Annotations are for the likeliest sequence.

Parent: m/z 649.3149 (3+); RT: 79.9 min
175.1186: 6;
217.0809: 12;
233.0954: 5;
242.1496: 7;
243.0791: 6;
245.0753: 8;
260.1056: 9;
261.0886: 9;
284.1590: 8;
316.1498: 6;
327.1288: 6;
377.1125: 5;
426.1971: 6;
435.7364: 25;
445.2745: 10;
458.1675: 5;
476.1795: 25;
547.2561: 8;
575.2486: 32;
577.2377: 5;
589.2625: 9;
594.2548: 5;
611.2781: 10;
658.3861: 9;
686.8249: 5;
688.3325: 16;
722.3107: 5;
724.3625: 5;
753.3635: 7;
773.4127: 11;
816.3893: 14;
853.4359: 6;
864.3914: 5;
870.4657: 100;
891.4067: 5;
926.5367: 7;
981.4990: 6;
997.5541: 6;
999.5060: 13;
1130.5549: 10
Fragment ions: 217.0809 internal SE, 233.0954 internal ME-28, 242.1496 internal LQ, 243.0791 internal ME-18, 260.1056 b2, 261.0886 internal ME, 316.1498 internal SEV, 327.1288 internal PDN, 377.1125 internal C(+57.02)SE, 426.1971 internal PDNV, 435.7364 y8^2+, 445.2745 y4, 458.1675 b4-18, 476.1795 b4, 547.2561 a5, 575.2486 b5, 611.2781 internal PDNVNA, 658.3861 y6, 688.3325 b6, 773.4127 y7, 816.3893 b7, 853.4359 y8-17, 870.4657 y8, 981.4990 y9-18, 999.5060 y9, 1130.5549 y10
Match: VC(+57.02)SEVLQMEPDNVNALK
Conf.: 99%
Modifications: carbamidomethylation on C2
Chemical formula: C81H136N22O29S2
Calculated mass: 1944.9285 Da
Precursor error: -2.9 ppm
Cleavages seen: 10 of 16
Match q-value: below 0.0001
Observed mass: 1944.923 Da
Residues the ladder does not order: V1-C2, S3-E4, N12-V13, N14-K17

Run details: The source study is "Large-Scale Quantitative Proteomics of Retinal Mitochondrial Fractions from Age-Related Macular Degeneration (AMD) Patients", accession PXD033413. The sample was sourced from Homo sapiens. Sample conditions: material: retinal pigment epithelium, organelle-enriched fraction; clinical group: early AMD (Minnesota Grading System stage 2). Proteins were proteolysed with trypsin. Spectrometer: Orbitrap Fusion Lumos.